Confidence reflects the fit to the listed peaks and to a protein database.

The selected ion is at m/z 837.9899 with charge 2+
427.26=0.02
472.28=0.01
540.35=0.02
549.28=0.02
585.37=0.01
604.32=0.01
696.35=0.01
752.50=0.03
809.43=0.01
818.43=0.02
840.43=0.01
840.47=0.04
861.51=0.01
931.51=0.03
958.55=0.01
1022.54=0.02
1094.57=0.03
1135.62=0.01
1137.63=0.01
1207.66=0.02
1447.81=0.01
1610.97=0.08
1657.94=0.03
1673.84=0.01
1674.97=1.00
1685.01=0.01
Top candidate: KVQAILVNIFGGIM[Oxidation]R
Confidence in the match: probable
Elemental formula: C76H131N21O19S
Precursor mass error: +0.1 ppm
Intensity explained: 77%
Source protein: Succinate--CoA ligase [ADP-forming] subunit beta, mitochondrial (Sucla2, Q9Z2I9)
Taxon: Mus musculus
Order not fixed by the main ion series: K1-V2, Q3-A4, G11-R15
Interpreted peaks:
427.26: b4+
540.35: b5+
549.28: y5+
696.35: y6+
752.50: b7+
809.43: y7+
1022.54: y9+
1135.62: y10+
1447.81: y13+
1674.97: prec+

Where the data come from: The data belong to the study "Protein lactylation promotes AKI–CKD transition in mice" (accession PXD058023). The sample originates from Mus musculus. The sample: material: kidney. Protein digestion was performed with trypsin. Instrument = timsTOF Pro. Note that fragments of known charge are reported as if singly charged.